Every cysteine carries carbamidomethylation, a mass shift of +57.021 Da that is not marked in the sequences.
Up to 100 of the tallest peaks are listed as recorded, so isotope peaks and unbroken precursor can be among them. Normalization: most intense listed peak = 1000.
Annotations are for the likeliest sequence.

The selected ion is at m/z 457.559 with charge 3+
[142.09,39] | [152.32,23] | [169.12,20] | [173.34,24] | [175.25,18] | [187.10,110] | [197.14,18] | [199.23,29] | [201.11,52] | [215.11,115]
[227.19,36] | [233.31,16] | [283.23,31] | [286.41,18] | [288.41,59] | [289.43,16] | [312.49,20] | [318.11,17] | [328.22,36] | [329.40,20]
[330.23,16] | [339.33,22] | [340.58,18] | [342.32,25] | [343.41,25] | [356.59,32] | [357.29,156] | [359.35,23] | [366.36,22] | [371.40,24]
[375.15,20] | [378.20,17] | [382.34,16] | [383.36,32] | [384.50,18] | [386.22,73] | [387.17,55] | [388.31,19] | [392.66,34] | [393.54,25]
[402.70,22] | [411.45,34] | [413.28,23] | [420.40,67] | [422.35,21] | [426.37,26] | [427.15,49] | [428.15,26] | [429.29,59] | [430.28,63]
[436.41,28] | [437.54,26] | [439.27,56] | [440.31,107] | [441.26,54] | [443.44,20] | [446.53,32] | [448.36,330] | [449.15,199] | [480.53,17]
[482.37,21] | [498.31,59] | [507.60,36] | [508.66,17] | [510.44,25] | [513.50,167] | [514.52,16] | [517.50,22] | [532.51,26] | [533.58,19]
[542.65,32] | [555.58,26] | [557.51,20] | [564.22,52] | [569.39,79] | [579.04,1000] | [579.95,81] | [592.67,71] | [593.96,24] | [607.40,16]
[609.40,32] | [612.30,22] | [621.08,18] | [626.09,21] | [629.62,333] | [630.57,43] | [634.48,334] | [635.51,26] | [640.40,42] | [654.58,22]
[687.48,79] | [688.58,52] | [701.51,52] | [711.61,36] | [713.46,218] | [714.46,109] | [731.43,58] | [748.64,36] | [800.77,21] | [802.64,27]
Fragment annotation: 187.10 a2, 215.11 b2, 357.29 b6-H2O++, 383.36 y3, 498.31 y4, 513.50 y9++, 569.39 y5, 579.04 y10++, 629.62 y11++, 640.40 y6, 713.46 b6-H2O, 714.46 b6-H2O isotope, 731.43 b6
Putative IDs:
- LTMWQAAADAHR (99%)
Calculated mass: 1369.6561 Da; Explained intensity: 41%; Bonds covered: 7 of 11; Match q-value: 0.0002; Protein: Lipoprotein (MXAN_6709, Q1CXP7); Location: 159-170; Neutral mass: 1369.655 Da; Residues whose order the peaks leave open: W4-A6, A10-R12

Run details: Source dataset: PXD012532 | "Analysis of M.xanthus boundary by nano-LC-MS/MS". organism=Myxococcus xanthus DK 1622. The digest was prepared with trypsin. Acquisition: CID on LTQ Orbitrap Velos. MS2 resolution: low (0.5 m/z tolerance).